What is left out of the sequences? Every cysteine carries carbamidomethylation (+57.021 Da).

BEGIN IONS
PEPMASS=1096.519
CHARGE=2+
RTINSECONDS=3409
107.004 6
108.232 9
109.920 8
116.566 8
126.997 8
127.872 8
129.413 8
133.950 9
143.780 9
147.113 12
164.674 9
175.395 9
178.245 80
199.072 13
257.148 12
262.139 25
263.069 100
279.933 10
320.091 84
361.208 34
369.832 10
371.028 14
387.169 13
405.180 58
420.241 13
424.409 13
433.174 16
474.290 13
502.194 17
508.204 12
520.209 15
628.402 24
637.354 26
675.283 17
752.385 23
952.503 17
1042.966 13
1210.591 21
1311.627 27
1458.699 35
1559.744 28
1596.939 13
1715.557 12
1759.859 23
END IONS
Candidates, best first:
1. M[+15.9949]DGISLTFTEESLDYIVDK [0.99]
Monoisotopic mass: 2191.0242 Da | Protein: ATP-dependent Clp protease ATP-binding subunit ClpX (clpX, A0A0H5B2X5) | Residues: 336-354
Peak assignments: 147.113 -> y1 | 199.072 -> b2-CH4SO | 262.139 -> y2 | 263.069 -> b2 | 320.091 -> b3 | 361.208 -> y3 | 405.180 -> a4 | 433.174 -> b4 | 474.290 -> y4 | 502.194 -> b5-H2O | 520.209 -> b5 | 637.354 -> y5 | 752.385 -> y6 | 952.503 -> y8 | 1210.591 -> y10 | 1311.627 -> y11 | 1458.699 -> y12 | 1559.744 -> y13 | 1759.859 -> y15

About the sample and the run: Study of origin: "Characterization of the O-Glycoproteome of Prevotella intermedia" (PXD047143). This one is from Prevotella intermedia ATCC 25611 = DSM 20706. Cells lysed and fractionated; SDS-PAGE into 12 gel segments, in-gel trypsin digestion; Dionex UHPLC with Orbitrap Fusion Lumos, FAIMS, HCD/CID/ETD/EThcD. The digest was prepared with trypsin. These spectra were measured on Orbitrap Fusion Lumos.